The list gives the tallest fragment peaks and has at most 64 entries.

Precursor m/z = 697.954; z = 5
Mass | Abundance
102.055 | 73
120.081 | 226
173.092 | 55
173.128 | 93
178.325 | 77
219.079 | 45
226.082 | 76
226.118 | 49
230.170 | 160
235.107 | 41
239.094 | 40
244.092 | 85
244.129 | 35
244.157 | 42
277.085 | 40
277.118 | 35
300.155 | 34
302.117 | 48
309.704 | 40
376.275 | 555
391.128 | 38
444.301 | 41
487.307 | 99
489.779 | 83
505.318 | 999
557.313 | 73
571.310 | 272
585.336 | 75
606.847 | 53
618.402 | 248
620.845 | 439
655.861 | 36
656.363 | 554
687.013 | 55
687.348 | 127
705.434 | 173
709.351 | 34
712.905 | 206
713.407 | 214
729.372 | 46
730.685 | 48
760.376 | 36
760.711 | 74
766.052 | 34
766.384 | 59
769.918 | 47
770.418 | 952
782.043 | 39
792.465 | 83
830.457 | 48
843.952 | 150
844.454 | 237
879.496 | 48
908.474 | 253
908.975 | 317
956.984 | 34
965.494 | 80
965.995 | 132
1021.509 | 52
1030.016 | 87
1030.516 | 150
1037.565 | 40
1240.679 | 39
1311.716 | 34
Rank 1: [+229.1629]-EK[+229.1629]LC[+45.9877]YVALDFENEM[+15.9949]ATAASSSSLEK[+229.1629] - firm, 99%
Modifications: a TMT 6/10/11-plex tag on the N-terminus, a TMT 6/10/11-plex tag on K2, methylthio (MMTS) blocking on C4, oxidation on M14 and a TMT 6/10/11-plex tag on K25 | Formula: C142[13C]12H248N31[15N]3O50S3 | Bonds covered: 17 of 24 | Precursor neutral mass: 3484.734 Da | Order not shown by the fragments: E1-C4, M14-A17, A18-S19
Marked peaks:
ion	m/z
immonium E	102.06
immonium F	120.08
AT internal	173.09
M[+15.9949]A internal	219.08
EN-18 internal	226.08
ATA-18 internal	226.12
intact tag	230.17
EN internal	244.09
ATA internal	244.13
y2-18^2+	244.16
EM[+15.9949] internal	277.09
FE internal	277.12
ALD internal	300.16
y3^2+	309.70
y1	376.28
NEM[+15.9949] internal	391.13
y2-18	487.31
b4^2+	489.78
y2	505.32
b5^2+	571.31
y3	618.40
b6^2+	620.85
b7^2+	656.36
y4	705.43
b8^2+	712.91
b8^2+ isotope	713.41
b9^2+	770.42
y5	792.47
b10^2+	843.95
b10^2+ isotope	844.45
y6	879.50
b11^2+	908.47
b11^2+ isotope	908.98
b12-17^2+	956.98
b12^2+	965.49
b12^2+ isotope	966.00
b13-17^2+	1021.51
b13^2+	1030.02
b13^2+ isotope	1030.52
y8	1037.57
b6	1240.68
b7	1311.72

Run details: The sample derives from Mus musculus. Experimental condition: strain: C57BL/6J; material: quadriceps muscle; extract: TiO2 phosphopeptide enrichment (acetyl-lysine flow-through); sex: female; mixed groups: young, aged, aged + Corylin, pooled reference. Proteins were digested with trypsin. Spectra from Orbitrap Fusion Lumos.